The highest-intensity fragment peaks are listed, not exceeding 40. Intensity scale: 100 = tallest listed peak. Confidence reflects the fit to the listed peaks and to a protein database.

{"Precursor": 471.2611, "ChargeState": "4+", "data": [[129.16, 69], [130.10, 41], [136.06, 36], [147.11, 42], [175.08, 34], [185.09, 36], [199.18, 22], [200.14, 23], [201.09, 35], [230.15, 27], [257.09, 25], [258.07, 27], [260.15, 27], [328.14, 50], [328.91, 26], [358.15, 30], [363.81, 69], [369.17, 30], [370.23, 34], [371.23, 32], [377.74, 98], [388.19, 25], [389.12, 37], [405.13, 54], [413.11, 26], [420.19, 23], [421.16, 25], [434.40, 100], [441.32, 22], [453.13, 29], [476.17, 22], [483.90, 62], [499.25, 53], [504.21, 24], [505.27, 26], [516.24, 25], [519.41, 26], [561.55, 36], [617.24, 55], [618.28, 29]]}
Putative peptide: KM[Oxidation]QHNVLVAEVTQQLK
Certainty: 99%
Mods: oxidation on M2
Calculated monoisotopic mass: 1881.0142 Da
Matched intensity: 44%
Cleavages seen: 10 of 15
Protein: Cullin-3 (Cul3, B5DF89)
Residues: 716-731
Species: Rattus norvegicus
Peak labels: y1-H2O at 129.16 | y1 at 147.11 | b2-H2O at 258.07 | y2 at 260.15 | b5++ at 328.14 | y3-H2O at 370.23 | b6++ at 377.74 | y3 at 388.19 | b7++ at 434.40 | b8++ at 483.90 | y4 at 516.24 | b9++ at 519.41 | y5 at 617.24 | y5 M+1 at 618.28

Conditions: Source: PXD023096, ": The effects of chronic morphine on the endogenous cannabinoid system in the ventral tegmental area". Material from Rattus norvegicus was analysed. Conditions of this sample: strain: Sprague Dawley; material: ventral tegmental area tissue; extract: RIPA lysate, SDS-PAGE in-gel trypsin digest. Measured on Orbitrap Fusion Lumos. Fragments were measured at unit resolution, so match them within 0.5 m/z.